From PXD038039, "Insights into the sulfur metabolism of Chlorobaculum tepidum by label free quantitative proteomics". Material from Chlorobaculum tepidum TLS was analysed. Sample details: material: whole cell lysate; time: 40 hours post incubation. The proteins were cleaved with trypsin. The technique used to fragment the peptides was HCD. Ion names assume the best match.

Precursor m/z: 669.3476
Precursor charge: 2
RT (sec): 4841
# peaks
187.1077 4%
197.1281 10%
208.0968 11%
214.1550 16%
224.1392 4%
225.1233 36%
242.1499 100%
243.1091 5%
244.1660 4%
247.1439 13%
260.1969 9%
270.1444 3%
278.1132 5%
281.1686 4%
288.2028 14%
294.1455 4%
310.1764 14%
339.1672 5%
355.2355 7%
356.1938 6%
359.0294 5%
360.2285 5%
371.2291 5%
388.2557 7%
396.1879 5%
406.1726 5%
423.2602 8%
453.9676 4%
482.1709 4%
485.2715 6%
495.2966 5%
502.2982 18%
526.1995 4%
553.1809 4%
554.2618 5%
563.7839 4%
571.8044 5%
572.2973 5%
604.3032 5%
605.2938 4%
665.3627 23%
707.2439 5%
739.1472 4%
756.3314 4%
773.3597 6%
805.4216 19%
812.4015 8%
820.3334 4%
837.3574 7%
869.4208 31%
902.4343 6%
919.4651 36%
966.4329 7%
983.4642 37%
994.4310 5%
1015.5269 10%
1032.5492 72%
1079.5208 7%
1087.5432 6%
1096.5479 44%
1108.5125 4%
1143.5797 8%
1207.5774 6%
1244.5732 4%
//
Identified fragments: 260.1969 y2 +IK; 388.2557 y3 +Q; 502.2982 y4 +N; 665.3627 y5 +Y; 812.4015 y6 +M(ox); 869.4208 y7 +G; 983.4642 y8 +N; 1096.5479 y9 +L; 242.1499 b2 +IQ; 355.2355 b3 +L; 371.2291 y3-NH3; 485.2715 y4-NH3; 805.4216 y7-CH4SO; 919.4651 y8-CH4SO; 966.4329 y8-NH3; 1032.5492 y9-CH4SO; 1079.5208 y9-NH3; 1207.5774 y10-NH3; 224.1392 b2-H2O; 225.1233 b2-NH3; 214.1550 a2; 243.1091 internal NQ; 278.1132 internal YN; 356.1938 internal QLN; 406.1726 internal YNQ; 482.1709 internal NGM(ox)Y
Putative peptide: IQLNGM(ox)YNQIK
Certainty: 0.99
Could also be: none
Mods: oxidation on M6; Formula: C58H96N16O18S; Mass error: -0.2 ppm; Intensity explained: 70%; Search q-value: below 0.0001; Protein match: Photosystem P840 reaction center, large subunit (CT2020, Q8KAY0); Neutral mass: 1336.681 Da; Order taken from the database: I1-Q2, I10-K11